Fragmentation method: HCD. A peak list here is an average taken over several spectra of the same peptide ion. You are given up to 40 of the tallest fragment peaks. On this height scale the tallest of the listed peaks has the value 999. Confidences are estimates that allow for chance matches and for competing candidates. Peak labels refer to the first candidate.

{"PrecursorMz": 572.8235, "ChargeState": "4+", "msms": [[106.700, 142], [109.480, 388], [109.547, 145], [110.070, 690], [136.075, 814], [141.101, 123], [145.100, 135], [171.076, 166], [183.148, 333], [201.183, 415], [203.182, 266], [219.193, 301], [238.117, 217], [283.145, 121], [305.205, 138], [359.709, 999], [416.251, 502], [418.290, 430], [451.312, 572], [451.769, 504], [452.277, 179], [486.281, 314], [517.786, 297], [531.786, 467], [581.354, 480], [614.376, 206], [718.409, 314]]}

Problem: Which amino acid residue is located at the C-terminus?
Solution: Lysine (K).

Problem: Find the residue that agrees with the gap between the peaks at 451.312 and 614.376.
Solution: Measured gap 163.064 versus residue mass 163.063: a match to tyrosine (Y).

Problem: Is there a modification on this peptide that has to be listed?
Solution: Yes: an iTRAQ 8-plex tag on the N-terminus, carbamidomethylation on C6 and an iTRAQ 8-plex tag on K14.

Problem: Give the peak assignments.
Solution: {"359.71": "b3^2", "136.08": "imm Y", "110.07": "imm H", "451.31": "y1", "451.77": "b5^2", "416.25": "b4^2", "581.35": "b2", "531.79": "b6^2", "418.29": "b1", "718.41": "b3", "614.38": "y2", "452.28": "b5^2 13C", "305.21": "intact tag"}

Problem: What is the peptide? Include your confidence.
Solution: (+304.21)-IYHLAC(+57.02)PASPIFYK(+304.21) - almost certain, 99%

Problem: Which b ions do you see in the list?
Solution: b1, b2, b3, b4, b5 and b6.

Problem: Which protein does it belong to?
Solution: UDP-glucuronic acid decarboxylase 3 (UXS3, Q9FIE8), residues 98 to 111 (not unique: other genes encoding it, 2).

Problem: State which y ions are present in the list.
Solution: y1 and y2.

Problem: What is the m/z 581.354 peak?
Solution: It is b2 at m/z 581.354: the first 2 residues (IY), charge 1+.